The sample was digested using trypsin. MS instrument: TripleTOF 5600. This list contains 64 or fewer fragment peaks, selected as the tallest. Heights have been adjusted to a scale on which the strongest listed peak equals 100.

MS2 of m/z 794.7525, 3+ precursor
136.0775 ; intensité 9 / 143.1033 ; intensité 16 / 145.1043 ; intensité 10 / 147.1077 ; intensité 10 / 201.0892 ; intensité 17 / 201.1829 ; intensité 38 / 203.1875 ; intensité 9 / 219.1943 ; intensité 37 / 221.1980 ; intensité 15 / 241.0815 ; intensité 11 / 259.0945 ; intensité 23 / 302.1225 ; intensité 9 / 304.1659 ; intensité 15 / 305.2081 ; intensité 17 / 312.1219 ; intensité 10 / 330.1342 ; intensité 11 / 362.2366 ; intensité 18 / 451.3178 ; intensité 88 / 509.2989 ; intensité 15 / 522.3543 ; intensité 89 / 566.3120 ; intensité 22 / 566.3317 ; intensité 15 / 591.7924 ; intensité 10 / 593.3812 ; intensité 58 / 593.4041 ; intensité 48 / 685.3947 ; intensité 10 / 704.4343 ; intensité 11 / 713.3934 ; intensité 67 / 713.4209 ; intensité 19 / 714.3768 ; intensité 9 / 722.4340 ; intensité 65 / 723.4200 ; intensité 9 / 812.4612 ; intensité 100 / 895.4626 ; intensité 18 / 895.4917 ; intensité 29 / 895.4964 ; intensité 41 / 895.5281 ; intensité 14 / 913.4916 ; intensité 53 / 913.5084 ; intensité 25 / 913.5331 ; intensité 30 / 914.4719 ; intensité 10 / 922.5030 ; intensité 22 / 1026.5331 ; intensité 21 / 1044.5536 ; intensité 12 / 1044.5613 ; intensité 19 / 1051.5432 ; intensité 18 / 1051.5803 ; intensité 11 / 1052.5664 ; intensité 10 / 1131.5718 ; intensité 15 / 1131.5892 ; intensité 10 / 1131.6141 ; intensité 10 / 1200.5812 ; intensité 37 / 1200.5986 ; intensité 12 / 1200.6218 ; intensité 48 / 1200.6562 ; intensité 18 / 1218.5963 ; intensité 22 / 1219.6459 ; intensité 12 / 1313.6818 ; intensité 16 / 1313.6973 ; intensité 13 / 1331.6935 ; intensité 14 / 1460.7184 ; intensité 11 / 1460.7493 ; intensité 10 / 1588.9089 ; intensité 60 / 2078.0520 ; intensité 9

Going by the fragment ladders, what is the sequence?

A neutral mass of 2381.236 Da follows from the precursor at m/z 794.7525 with charge 3+.

Start at 19.018 (water plus a proton) and follow the y series from the C-terminus:
y1 451.3178: +432.3000 = K(+304.21)
y2 522.3543: +71.0365 = A
y3 593.3812: +71.0269 = A
y4 722.4340: +129.0528 = E
y6 922.5030: +200.0690 = a gap (could be A + E, in either order)
y7 1051.5432: +129.0402 = E
From the last y ion to the whole peptide (MH+): 1330.70 = an open gap

Series: b; read from: N-terminus; start: a proton (1.007):
b1 362.2366: +361.2293 = G with the terminal +304.21
b2 509.2989: +147.0623 = F
b3 566.3317: +57.0328 = G
b4 713.3934: +147.0617 = F
b5 812.4612: +99.0678 = V
b6 913.5084: +101.0472 = T
b7 1044.5536: +131.0452 = M
b8 1131.5892: +87.0356 = S
b10 1331.6935: +200.1043 = a gap (could be L/I + S, or T + V, in either order)
b11 1460.7493: +129.0558 = E

Result: (+304.21)-GFGFVTMS[200.1043 Da]E[200.0690 Da]EAAK(+304.21), incomplete where a mass is shown.

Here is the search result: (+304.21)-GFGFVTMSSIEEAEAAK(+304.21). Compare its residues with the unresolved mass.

200.1043 = SI (calculated 200.116)
200.0690 = EA (calculated 200.080)
Total: 2381.240 Da calculated, 2381.236 Da from the precursor.

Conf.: very strong, 99%
Peak assignments: 241.0815 internal-EE-H2O, 259.0945 internal-EE, 304.1659 internal-GFV, 362.2366 b1, 451.3178 y1, 509.2989 b2, 522.3543 y2, 566.3317 b3, 593.3812 y3, 685.3947 a4, 704.4343 y4-H2O, 713.3934 b4, 722.4340 y4, 812.4612 b5, 895.4964 b6-H2O, 913.5084 b6, 922.5030 y6, 1026.5331 b7-H2O, 1044.5536 b7, 1051.5432 y7, 1131.5892 b8, 1200.5986 b9-H2O, 1218.5963 b9, 1313.6818 b10-H2O, 1331.6935 b10, 1460.7493 b11